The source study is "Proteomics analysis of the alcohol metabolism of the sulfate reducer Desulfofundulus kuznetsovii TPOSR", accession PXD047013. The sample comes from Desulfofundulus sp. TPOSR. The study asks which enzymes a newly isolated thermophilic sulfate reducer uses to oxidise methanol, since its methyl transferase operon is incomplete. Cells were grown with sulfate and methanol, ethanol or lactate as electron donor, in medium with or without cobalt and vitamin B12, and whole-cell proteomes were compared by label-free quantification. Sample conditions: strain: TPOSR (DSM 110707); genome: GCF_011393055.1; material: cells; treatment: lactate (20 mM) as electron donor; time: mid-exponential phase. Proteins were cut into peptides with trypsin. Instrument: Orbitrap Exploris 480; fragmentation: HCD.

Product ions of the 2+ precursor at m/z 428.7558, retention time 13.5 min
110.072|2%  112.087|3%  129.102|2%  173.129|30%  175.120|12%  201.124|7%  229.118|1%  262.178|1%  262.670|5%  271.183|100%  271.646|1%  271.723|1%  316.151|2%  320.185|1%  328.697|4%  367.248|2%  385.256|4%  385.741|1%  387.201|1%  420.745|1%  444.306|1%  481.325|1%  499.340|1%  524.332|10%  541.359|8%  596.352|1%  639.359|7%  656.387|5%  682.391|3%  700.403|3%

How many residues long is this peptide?
Residues: 7.

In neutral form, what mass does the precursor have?
Multiplying (m/z − 1.00728) by 2 gives a neutral mass of 855.497 Da.

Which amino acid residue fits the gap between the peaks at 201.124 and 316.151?
Peak-to-peak difference 115.027; matches aspartate (D), residue mass 115.027.

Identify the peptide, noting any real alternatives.
SIDPLRR
ID confidence: 95%

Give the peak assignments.
m/z 175.120: y1
m/z 444.306: y3
m/z 541.359: y4
m/z 271.183: y4++
m/z 656.387: y5
m/z 328.697: y5++
m/z 201.124: b2
m/z 316.151: b3
m/z 682.391: b6
m/z 524.332: y4-NH3
m/z 262.670: y4-NH3++
m/z 639.359: y5-NH3
m/z 320.185: y5-NH3++
m/z 173.129: a2
m/z 229.118: internal ID
m/z 367.248: internal PLR
m/z 112.087: imm. R-NH3

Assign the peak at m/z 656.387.
The signal at m/z 656.387 is annotated y5: the last 5 residues (DPLRR), charge 1+.

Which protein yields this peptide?
4Fe-4S dicluster domain-containing protein (SAMN02745219_00994, A0A1M6DTC6, Desulfofundulus thermosubterraneus), residues 127 to 133; it is shared, with other genes numbering 1.

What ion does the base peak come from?
That peak, m/z 271.183, is y4++: the last 4 residues (PLRR), charge 2+.

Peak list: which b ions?
b2, b3 and b6.